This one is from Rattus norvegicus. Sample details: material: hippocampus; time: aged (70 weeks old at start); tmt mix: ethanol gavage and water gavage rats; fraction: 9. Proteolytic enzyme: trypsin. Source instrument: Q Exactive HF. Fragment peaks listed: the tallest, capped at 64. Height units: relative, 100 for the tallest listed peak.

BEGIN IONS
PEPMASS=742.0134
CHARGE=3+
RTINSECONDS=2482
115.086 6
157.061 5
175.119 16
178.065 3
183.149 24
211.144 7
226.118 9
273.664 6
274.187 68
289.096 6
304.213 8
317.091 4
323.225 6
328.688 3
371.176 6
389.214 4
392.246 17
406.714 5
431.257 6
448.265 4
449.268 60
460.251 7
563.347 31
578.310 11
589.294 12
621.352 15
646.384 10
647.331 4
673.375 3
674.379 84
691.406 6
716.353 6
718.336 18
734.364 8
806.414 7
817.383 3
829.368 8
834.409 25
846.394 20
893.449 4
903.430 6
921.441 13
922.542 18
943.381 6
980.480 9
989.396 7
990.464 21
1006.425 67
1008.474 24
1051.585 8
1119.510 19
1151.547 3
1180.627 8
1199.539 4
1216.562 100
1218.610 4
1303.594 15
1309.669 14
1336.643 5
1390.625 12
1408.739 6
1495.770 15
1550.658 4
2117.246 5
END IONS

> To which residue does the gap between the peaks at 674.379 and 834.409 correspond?
The match is cysteine (C) with carbamidomethylation: gap 160.030, residue mass 160.031.

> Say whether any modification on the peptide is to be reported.
Yes - a TMTpro tag on the N-terminus, carbamidomethylation on C5 and carbamidomethylation on C10.

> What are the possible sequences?
[TMTpro]-SGPQC[Carbamidomethyl]SSPIC[Carbamidomethyl]QEEADVR
Assignment confidence: almost certain, 99%

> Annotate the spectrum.
175.119 (y1); 274.187 (y2); 389.214 (y3); 460.251 (y4); 589.294 (y5); 718.336 (y6); 846.394 (y7); 1006.425 (y8); 1119.510 (y9); 1216.562 (y10); 1303.594 (y11); 1390.625 (y12); 1550.658 (y13); 392.246 (b1); 449.268 (b2); 674.379 (b4); 834.409 (b5); 921.441 (b6); 1008.474 (b7); 1218.610 (b9); 829.368 (y7-NH3); 989.396 (y8-NH3); 1199.539 (y10-NH3); 431.257 (b2-H2O); 817.383 (b5-NH3); 903.430 (b6-H2O); 990.464 (b7-H2O); 646.384 (a4); 806.414 (a5); 893.449 (a6); 980.480 (a7); 183.149 (internal PI-CO); 211.144 (internal PI); 226.118 (internal PQ); 289.096 (internal QC[Carbamidomethyl]); 371.176 (internal PIC[Carbamidomethyl])

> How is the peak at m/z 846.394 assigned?
The peak at m/z 846.394 comes from y7, that is, the last 7 residues (QEEADVR), charge 1+.